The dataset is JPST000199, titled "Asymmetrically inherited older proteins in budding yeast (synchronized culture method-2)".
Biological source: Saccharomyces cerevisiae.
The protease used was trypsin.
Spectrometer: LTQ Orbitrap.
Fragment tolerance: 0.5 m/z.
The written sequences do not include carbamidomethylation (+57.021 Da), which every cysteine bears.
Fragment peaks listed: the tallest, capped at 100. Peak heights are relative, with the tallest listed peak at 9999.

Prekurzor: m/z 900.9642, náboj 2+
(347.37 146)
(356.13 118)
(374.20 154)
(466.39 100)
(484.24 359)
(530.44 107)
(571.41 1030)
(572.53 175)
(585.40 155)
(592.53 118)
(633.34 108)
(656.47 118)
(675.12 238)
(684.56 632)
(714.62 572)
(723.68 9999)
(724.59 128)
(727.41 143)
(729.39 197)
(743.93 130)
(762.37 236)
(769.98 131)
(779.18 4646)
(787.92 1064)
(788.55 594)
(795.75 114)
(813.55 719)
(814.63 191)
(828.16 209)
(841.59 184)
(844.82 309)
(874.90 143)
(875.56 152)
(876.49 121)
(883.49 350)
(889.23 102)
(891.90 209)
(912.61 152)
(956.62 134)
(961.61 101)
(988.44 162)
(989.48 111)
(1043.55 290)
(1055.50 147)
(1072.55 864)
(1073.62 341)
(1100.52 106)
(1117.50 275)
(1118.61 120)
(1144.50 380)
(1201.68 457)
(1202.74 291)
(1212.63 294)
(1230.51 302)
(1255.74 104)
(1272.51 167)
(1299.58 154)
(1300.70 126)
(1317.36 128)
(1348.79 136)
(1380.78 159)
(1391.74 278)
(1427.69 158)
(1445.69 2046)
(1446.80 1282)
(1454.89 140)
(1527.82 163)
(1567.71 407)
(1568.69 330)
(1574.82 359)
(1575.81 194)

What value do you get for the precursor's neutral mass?
1799.914 Da, which is the difference m/z − 1.00728 multiplied by 2.

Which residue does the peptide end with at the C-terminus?
Lysine (K).

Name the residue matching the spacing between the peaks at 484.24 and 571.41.
The spacing of 87.17 matches serine (S), whose residue mass is 87.03.

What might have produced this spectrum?
IIEPFECVEISHISK
Match confidence: very high

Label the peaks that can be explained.
484.24	y4
571.41	y5
684.56	y6
813.55	y7
1072.55	y9
1201.68	y10
675.12	y11 2+
1445.69	y12
723.68	y12 2+
1574.82	y13
787.92	y13 2+
1117.50	b9
1230.51	b10
1567.71	b13
828.16	b14 2+
714.62	y12-H2O 2+
779.18	y13-H2O 2+
1212.63	b10-H2O
891.90	p-H2O 2+
572.53	y5 isotope
814.63	y7 isotope
1073.62	y9 isotope
1118.61	b9 isotope
1446.80	y12 isotope
1568.69	b13 isotope
1575.81	y13 isotope

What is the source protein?
26S proteasome regulatory subunit RPN6 (RPN6, Q12377), residues 350 to 364.

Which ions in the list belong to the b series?
b9, b10, b13 and b14.

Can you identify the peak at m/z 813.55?
m/z 813.55 is labelled y7, which refers to the last 7 residues (EISHISK), charge 1+.

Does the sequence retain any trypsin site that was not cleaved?
Missed sites: 0.